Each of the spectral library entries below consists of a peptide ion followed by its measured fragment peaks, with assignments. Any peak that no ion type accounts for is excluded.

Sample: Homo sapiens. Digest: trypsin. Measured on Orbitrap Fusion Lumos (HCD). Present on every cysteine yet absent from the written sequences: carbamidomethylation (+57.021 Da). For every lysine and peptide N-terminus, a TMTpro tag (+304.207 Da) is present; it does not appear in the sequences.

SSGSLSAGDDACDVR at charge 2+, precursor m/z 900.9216
175.1190;32 y1, 274.1874;100 y2, 305.2145;9 intact tag, 392.2469;11 b1, 620.2816;51 y5,
623.3319;12 b4, 735.3080;31 y6, 736.4159;12 b5, 823.4470;10 b6, 891.9171;12 parent-H2O(2+),
894.4850;8 b7, 978.3919;8 y9, 1065.4235;11 y10, 1066.5315;19 b9, 1181.5580;21 b10,
1322.5585;8 y13, 1409.5929;11 y14, 1527.6517;28 b13
P(correct): 99%

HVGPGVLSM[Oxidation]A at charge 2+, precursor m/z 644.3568
155.0815;6 internal-GP, 173.0920;14 y2-CH4SO, 235.0745;20 internal-SM[Oxidation], 237.0902;22 y2, 254.1499;6 internal-VGP,
260.1241;13 y3-CH4SO, 311.1714;5 internal-VGPG, 324.1223;20 y3, 376.7227;95 b5(2+), 414.2788;13 a1,
426.2568;100 b6(2+), 442.2739;56 b1, 482.7991;32 b7(2+), 513.3469;7 a2, 517.3096;50 b8-H2O(2+),
526.3150;16 b8(2+), 541.3425;42 b2, 598.3638;42 b3, 612.3573;16 parent-CH4SO(2+), 690.3493;5 y7,
752.4377;21 b5, 823.5110;24 a6, 851.5058;40 b6, 936.5946;6 a7, 964.5894;21 b7,
1033.6100;7 b8-H2O
P(correct): 99%

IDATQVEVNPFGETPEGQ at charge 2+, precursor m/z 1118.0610
199.1075;24 internal-TP, 204.0978;8 y2, 217.1333;8 internal-PF-CO, 227.1024;42 internal-PE, 245.1287;10 internal-PF,
284.1238;17 internal-PEG, 305.2134;8 intact tag, 328.1512;10 internal-ETP, 412.1826;15 y4-H2O, 418.2993;17 b1,
430.1931;100 y4, 531.2405;36 y5, 533.3256;24 b2, 604.3638;19 b3, 705.4105;26 b4,
833.4695;57 b5, 904.5413;11 a6, 932.5368;51 b6, 961.4244;20 y9, 1033.5844;8 a7,
1061.5796;93 b7, 1160.6469;51 b8, 1246.6995;7 a9, 1274.6907;72 b9
P(correct): 99%

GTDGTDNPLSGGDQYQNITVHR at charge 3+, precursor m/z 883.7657
175.1189;15 y1, 230.0771;6 internal-DN, 298.1761;6 internal-PLS, 312.1779;19 y2, 411.2463;10 y3,
463.2842;5 b2, 512.2941;23 y4, 578.3111;20 b3, 625.3780;6 y5, 635.3325;10 b4,
736.3805;12 b5, 739.4210;15 y6, 851.4067;44 b6, 867.4792;17 y7, 937.4550;6 a7,
947.4374;7 b7-H2O, 948.4266;8 b7-NH3, 965.4493;100 b7, 1030.5419;15 y8, 1141.5751;7 y9-NH3,
1158.5981;12 y9, 1175.5852;9 b9, 1273.6272;5 y10, 1330.6490;11 y11, 1331.6514;11 y11 M+1,
1387.6703;29 y12, 1457.6826;7 y13-NH3, 1474.7009;50 y13, 1475.7040;55 y13 M+1, 1587.7845;6 y14,
1588.7883;9 y14 M+1
P(correct): 99%

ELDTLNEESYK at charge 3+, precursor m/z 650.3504
136.0758;23 immonium Y, 216.0978;9 internal-NE-CO, 226.0821;16 internal-NE-H2O, 228.1342;8 internal-LN, 244.0928;19 internal-NE,
305.2144;9 intact tag, 373.1355;7 internal-NEE, 434.2573;21 b1, 451.3205;100 y1, 547.3416;18 b2,
614.3839;57 y2, 662.3685;68 b3, 701.4156;71 y3, 735.4212;6 a4, 745.4051;36 b4-H2O,
763.4158;99 b4, 812.4477;9 y4-H2O, 830.4578;25 y4, 848.5048;10 a5, 858.4890;14 b5-H2O,
876.4996;52 b5, 959.5000;8 y5, 990.5421;23 b6, 1073.5426;6 y6, 1119.5842;8 b7,
1317.6483;6 b9-H2O
P(correct): 99%